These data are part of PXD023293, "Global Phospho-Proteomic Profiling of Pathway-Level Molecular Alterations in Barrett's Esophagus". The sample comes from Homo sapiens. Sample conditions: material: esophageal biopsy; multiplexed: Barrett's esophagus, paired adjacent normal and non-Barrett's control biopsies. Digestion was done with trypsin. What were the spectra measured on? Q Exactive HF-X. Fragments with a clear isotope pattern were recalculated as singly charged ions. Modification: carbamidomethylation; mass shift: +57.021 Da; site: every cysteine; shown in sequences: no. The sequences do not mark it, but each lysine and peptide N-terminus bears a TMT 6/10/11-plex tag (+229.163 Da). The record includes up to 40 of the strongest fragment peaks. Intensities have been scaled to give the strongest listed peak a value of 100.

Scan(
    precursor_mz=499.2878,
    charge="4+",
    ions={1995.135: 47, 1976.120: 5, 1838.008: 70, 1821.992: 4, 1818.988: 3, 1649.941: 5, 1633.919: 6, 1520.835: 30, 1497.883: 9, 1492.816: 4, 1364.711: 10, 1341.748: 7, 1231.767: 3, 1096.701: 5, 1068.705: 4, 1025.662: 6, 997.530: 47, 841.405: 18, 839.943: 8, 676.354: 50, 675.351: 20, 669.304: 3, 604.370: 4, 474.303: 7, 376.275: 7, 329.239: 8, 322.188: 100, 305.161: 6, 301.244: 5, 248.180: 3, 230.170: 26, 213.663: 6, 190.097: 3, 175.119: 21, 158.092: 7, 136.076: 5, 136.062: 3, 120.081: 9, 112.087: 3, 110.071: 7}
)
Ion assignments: 175.119 (y1 +R) | 474.303 (y4 +IVS) | 1649.941 (y10) | 1520.835 (b7) | 1633.919 (b8 +I) | 158.092 (y1-17) | 112.087 (imm(R-17)) | 230.170 (cleaved tag)
Peptide candidates: {"DGKKECDIVSR": "90%"}
Mods: only the fixed ones
Formula: C76[13C]12H151N20[15N]3O26S
Precursor mass error: -0.7 ppm
Matched intensity: 18%
Cleavages seen: 4 of 10
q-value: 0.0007
Source protein: CLIP-associating protein 1 (CLASP1, Q7Z460)
Residues: 1207-1217
Organism: Homo sapiens
Precursor neutral mass: 1993.122 Da
Residues whose order the peaks leave open: G2-D7, V9-S10